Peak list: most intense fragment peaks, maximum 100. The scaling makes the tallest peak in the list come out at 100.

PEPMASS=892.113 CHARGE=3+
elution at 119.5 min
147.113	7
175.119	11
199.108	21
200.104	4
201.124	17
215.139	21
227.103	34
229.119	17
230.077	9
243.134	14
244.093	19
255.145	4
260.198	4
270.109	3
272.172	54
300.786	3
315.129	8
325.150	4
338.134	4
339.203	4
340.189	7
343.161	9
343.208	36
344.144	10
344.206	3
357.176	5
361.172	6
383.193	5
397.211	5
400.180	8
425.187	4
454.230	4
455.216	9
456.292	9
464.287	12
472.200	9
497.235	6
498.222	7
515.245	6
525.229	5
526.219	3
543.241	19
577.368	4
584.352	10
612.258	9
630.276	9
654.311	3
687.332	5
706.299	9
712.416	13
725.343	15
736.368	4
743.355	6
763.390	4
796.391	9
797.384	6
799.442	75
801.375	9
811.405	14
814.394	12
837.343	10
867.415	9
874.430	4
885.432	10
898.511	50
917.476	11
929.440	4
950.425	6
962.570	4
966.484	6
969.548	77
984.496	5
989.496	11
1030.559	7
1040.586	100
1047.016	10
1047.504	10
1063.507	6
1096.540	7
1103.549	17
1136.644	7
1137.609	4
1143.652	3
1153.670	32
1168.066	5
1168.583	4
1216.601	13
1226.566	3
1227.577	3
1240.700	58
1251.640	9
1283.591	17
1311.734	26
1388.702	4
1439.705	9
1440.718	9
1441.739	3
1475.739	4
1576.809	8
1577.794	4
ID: IEPELDGSSAVTSHDSSTNGLIGFIK
Match probability: 90%
Species: Rattus norvegicus
Marked peaks:
147.11 → y1
215.14 → a2
243.13 → b2
260.20 → y2
340.19 → b3
464.29 → y4
577.37 → y5
811.41 → y24+++
917.48 → y18++
962.57 → y9
989.50 → y20++
1047.02 → y21++
1103.55 → y22++
1136.64 → y11
1168.07 → y23++
1216.60 → y24++
1251.64 → y12
1388.70 → y13
1475.74 → y14
1576.81 → y15
Likely also present: DLDQASLAAVSQQLAPR [z=2] - y1 175.12, b2 229.12, y2 272.17, y3 343.21, b3 344.14, y4 456.29, b5 543.24, y5 584.35, b6 630.28, y6 712.42, b7 743.36, y7 799.44, b8 814.39, b9 885.43, y8 898.51, y9 969.55, b10 984.50, y10 1040.59, y11 1153.67, y12 1240.70, y13 1311.73

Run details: Organism: Rattus norvegicus. Conditions of this sample: strain: Sprague-Dawley; material: liver; treatment: disulfiram; dose: 100 mg/kg body weight; medium: standard diet; time: 12 weeks. The proteins underwent trypsin digestion. For these measurements the instrument was Q Exactive and fragmentation was done by HCD.